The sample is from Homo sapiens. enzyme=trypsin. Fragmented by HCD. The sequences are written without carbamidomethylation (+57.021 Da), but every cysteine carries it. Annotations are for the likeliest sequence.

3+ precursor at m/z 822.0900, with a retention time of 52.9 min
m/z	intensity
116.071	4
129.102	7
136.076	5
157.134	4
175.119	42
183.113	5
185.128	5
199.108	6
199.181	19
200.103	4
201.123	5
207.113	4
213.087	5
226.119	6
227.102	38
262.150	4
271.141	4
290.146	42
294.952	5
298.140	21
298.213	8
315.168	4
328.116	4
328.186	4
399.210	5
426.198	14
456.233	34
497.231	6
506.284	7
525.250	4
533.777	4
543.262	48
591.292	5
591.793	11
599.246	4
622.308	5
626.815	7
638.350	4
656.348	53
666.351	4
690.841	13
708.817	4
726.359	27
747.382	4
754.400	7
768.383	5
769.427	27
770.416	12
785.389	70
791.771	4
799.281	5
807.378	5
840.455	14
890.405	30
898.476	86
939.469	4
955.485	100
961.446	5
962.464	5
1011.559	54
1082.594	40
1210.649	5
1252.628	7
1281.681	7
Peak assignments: 175.119 y1 +R, 262.150 y2 +S, 399.210 y3 +H, 456.233 y4 +G, 543.262 y5 +S, 656.348 y6 +I, 785.389 y7 +E, 898.476 y8 +L, 1011.559 y9 +L, 506.284 y9++, 1082.594 y10 +A, 1210.649 y11 +Q, 1281.681 y12 +A, 754.400 y14++ +PE, 525.250 y5-H2O, 157.134 int. AL-CO, 183.113 int. SI-H2O, 185.128 int. AL, 199.108 int. PE-CO, 200.103 int. AQ, 201.123 int. SI, 213.087 int. DP, 227.102 int. PE, 271.141 int. AQA, 298.140 int. PEA, 298.213 int. ALL, 426.198 int. PEAQ
Leading candidate: (+43.01)-GNKSILDADPEAQALLEISGHSR, probability 90%
Modified residues: carbamylation on the N-terminus
Elemental formula: C103H170N32O38
Calculated monoisotopic mass: 2463.2354 Da
Matched intensity: 58%
Cleavages seen: 13 of 22
Organism: Homo sapiens
Neutral mass: 2463.248 Da
Residues the ladder does not order: G1-D9, P10-E11